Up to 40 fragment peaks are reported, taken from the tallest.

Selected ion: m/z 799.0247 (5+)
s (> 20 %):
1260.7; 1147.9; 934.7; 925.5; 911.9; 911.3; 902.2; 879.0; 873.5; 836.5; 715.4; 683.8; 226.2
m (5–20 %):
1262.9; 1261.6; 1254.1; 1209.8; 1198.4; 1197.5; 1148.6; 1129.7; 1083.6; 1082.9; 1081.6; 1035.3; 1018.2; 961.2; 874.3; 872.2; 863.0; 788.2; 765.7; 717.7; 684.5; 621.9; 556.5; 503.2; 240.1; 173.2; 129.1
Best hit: GSIMLDREASSLPQLVEMIADHQIETGLLKPDLKDK
Confidence: probable, 90%
PTMs: none
Precursor mass error: +1.6 ppm
Intensity explained: 41%
Protein match: Electrogenic sodium bicarbonate cotransporter 1 (Slc4a4, O88343)
Position in protein: 168-203
Protein's organism: Mus musculus
Neutral mass: 3990.087 Da
Peaks accounted for: {"911.3": "y24+++", "879.0": "y23+++", "1147.9": "y20++", "1260.7": "b12+", "836.5": "y22+++", "715.4": "y6+", "925.5": "y16++", "765.7": "y20+++", "961.2": "y17++", "1254.1": "y22++", "1197.5": "y21++ or b22++", "1209.8": "y11-H2O+", "129.1": "y1-H2O+", "503.2": "y4+", "240.1": "b3-H2O+"}

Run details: The sample analysed here came from Mus musculus. Experimental condition: strain: Swiss; material: brain synaptic membrane fraction; time: postnatal day 15; extract: immunoprecipitation, on-bead tryptic digest. Proteolysis: trypsin. Instrument: Orbitrap Fusion Lumos, HCD. Low-resolution MS/MS; allow 0.5 m/z on fragment masses.